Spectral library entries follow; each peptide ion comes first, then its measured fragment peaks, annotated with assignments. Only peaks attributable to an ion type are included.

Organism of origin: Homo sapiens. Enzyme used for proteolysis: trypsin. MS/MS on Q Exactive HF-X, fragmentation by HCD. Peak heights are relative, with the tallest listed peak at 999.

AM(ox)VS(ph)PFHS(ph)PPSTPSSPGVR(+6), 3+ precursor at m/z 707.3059
219.0799|302 b2
254.1504|23 b3-CH4SO
353.2024|335 y7^2+
387.1707|98 b4-H3PO4
417.2609|36 y4-NH3
434.2811|145 y4
468.1735|34 b8-H3PO4^2+
495.7614|32 y10^2+
521.3143|123 y5
525.2692|40 internal-PSSPGV
544.2993|166 y11^2+
608.3503|218 y6
647.3388|117 y13-H3PO4^2+
696.3224|34 y13^2+
705.4001|999 y7
769.3897|113 y15-H3PO4^2+
806.4530|171 y8
893.4780|168 y9
902.4367|87 y17-H3PO4^2+
935.3455|154 b8-H3PO4
990.5292|109 y10
1087.5873|210 y11
1156.6121|54 y12-H3PO4
Match confidence: confident, 99%

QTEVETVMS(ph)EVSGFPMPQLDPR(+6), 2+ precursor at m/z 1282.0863
212.1044|16 b2-H2O
213.0865|24 b2-NH3
229.1184|17 internal-EV
230.1118|28 b2
261.1644|16 y2-NH3
278.1921|999 y2
341.1458|34 b3-H2O
342.1304|27 b3-NH3
359.1561|50 b3
393.2163|35 y3
440.2153|45 b4-H2O
441.2030|83 b4-NH3
454.2307|28 internal-PQLD
458.2277|30 b4
569.2631|25 b5-H2O
570.2420|26 b5-NH3
587.2646|19 b5
670.3109|49 b6-H2O
671.2981|28 b6-NH3
682.3284|34 internal-PMPQLD
688.3185|29 b6
731.4163|264 y6
769.3745|58 b7-H2O
770.3612|38 b7-NH3
787.3721|27 b7
862.4483|19 y7
959.5101|503 y8
1106.5792|58 y9
1163.6047|141 y10
1215.5601|35 b11-H3PO4
1250.6288|228 y11
1349.7069|84 y12
1506.6704|31 b14-H3PO4
1547.7548|58 y14-H3PO4
1645.7587|23 y14
1678.8024|233 y15-H3PO4
1776.7784|20 y15
1777.8458|48 y16-H3PO4
1878.9182|62 y17-H3PO4
2007.9474|39 y18-H3PO4
Match confidence: confident, 99%

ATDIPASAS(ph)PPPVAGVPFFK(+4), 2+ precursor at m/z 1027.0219
217.1339|34 internal-PF-CO
238.1200|41 internal-PAS-H2O
245.1288|71 internal-PF
256.1294|104 internal-PAS
270.1088|300 b3-H2O
280.1947|18 y2-H2O
288.1191|481 b3
298.2067|132 y2
327.1690|41 internal-PASA
373.2084|202 a4
391.2341|56 internal-PPPV
392.1959|62 internal-PFF
401.2040|91 b4
445.2739|24 y3
462.2711|41 internal-PPPVA
498.2549|29 b5
519.2922|17 internal-PPPVAG
521.3082|49 internal-PPVAGV
524.3149|26 y4-H2O
542.3282|705 y4
569.2963|22 b6
580.3430|61 y11^2+
614.8547|56 y12-H3PO4^2+
641.3950|37 y5
650.3786|37 y13-H3PO4^2+
656.3217|20 b7
698.4161|113 y6
709.3546|18 b8-H2O
729.4103|26 y15-H3PO4^2+
769.4543|135 y7
777.9347|630 y16-H3PO4^2+
796.3807|53 b9-H3PO4
817.9127|17 y16-H2O^2+
826.9230|216 y16^2+
834.4777|25 y17-H3PO4^2+
883.4667|17 y17^2+
965.5762|119 y9
1062.6290|247 y10
1159.6820|999 y11
1186.6085|22 b13-H3PO4
1228.7048|123 y12-H3PO4
1299.7360|113 y13-H3PO4
1326.6763|34 y12
1386.7789|80 y14-H3PO4
1397.7230|25 y13
1413.7406|47 b16-H3PO4
1457.8112|44 y15-H3PO4
1484.7482|36 y14
1554.8660|347 y16-H3PO4
1652.8427|124 y16
Match confidence: confident, 99%